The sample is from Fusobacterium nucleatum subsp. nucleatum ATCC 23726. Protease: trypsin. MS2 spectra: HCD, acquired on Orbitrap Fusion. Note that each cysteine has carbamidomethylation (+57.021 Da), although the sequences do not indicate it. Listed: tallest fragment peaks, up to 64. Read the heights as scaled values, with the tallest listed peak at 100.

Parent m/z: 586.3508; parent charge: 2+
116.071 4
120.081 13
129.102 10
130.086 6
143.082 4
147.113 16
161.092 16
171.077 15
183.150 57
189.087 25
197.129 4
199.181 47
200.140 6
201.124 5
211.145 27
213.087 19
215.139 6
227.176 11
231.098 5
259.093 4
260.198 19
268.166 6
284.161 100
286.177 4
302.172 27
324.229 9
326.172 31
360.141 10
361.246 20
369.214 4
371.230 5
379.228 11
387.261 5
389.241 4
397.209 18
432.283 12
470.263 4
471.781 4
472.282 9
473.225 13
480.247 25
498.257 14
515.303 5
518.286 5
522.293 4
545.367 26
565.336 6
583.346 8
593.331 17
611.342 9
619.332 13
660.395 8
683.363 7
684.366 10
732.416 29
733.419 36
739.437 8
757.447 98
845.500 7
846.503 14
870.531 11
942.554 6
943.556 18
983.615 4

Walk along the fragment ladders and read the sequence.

The 2+ precursor ion, m/z 586.3508, has neutral mass 1170.687 Da.

Take water plus a proton (19.018) as the start and read the y series from the C-terminus:
y1 147.113: +128.095 = K
y2 260.198: +113.085 = L/I
y3 361.246: +101.048 = T
y4 432.283: +71.037 = A
y5 545.367: +113.084 = L/I
y6 660.395: +115.028 = D
y7 757.447: +97.052 = P
y8 870.531: +113.084 = L/I
y9 983.615: +113.084 = L/I
Last y ion to MH+: 188.08 = a gap (could be G + M, or S + T, in either order)

b series, N-terminal end first, starting from the mass of a proton (1.007):
b2 189.087: +188.080 = a gap (could be G + M, or S + T, in either order)
b3 302.172: +113.085 = L/I

Putting the steps together: <188.080>LLPDLATLK. This is not a full sequence. I and L are not distinguished.

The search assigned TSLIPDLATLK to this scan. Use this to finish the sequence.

The gap of 188.080 is TS, calculated 188.080.
Peptide mass: 1170.686 Da (calculated).

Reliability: confident
Labelled peaks: y1-18 at 129.102; y1-17 at 130.086; y1 at 147.113; a2 at 161.092; b2-18 at 171.077; IP-28 internal at 183.150; b2 at 189.087; TL-18 internal at 197.129; LI-28 internal at 199.181; SL internal at 201.124; IP internal at 211.145; PD internal at 213.087; TL internal at 215.139; LI internal at 227.176; y2 at 260.198; LAT-18 internal at 268.166; b3-18 at 284.161; LAT internal at 286.177; b3 at 302.172; LIP internal at 324.229; IPD internal at 326.172; y3 at 361.246; y7^2+ at 379.228; PDLA internal at 397.209; y4 at 432.283; PDLAT internal at 498.257; y5 at 545.367; PDLATL internal at 611.342; y6 at 660.395; y7-18 at 739.437; y7 at 757.447; y8 at 870.531; y9 at 983.615